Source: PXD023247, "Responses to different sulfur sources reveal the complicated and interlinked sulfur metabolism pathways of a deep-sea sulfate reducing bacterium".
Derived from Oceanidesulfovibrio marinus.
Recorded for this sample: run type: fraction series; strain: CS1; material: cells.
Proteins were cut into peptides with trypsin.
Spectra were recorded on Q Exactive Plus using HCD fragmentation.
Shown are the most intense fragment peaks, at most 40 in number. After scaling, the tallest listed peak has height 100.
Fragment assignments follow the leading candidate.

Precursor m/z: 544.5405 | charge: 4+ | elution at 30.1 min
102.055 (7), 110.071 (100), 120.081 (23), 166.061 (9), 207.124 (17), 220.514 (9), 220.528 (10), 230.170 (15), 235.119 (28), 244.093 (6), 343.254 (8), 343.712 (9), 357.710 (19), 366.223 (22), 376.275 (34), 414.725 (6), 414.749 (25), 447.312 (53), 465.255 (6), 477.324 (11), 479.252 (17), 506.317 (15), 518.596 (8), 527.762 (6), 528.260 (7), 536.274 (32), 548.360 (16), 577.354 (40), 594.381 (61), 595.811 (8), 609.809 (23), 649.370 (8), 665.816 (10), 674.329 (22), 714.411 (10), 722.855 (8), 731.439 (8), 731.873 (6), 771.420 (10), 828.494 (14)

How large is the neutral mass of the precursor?
2174.133 Da = 4 × (m/z − 1.00728).

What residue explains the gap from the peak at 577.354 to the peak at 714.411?
The residue matching the gap of 137.057 is histidine (H), residue mass 137.059.

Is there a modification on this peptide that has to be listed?
Yes, the following: a TMT 6/10/11-plex tag on the N-terminus and a TMT 6/10/11-plex tag on K14.

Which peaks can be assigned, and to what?
- y_1, 376.275
- y_2, 447.312
- y_3, 594.381
- y_4, 731.439
- y_4²⁺, 366.223
- y_5, 828.494
- y_5²⁺, 414.749
- b_1, 343.254
- b_2, 506.317
- b_3, 577.354
- b_4, 714.411
- b_4²⁺, 357.710
- b_6²⁺, 479.252
- b_7²⁺, 536.274
- b_8²⁺, 609.809
- b_9²⁺, 674.329
- b_10²⁺, 722.855
- b_7-NH3²⁺, 527.762
- b_9-NH3²⁺, 665.816
- internal PH-CO, 207.124
- internal PH, 235.119
- internal NE, 244.093
- imm(E), 102.055
- imm(H), 110.071
- imm(F), 120.081
- tag ion, 230.170
- b_7-NH3²⁺+i, 528.260

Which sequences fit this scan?
(+229.16)-IYAHNENFEPHFAK(+229.16)
Probability correct: 99%

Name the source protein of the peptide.
Restriction endonuclease subunit R (E8L03_10900, A0ABX6NGR6), residues 169 to 182.

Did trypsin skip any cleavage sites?
Count: 0.

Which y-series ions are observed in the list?
y1, y2, y3, y4 and y5.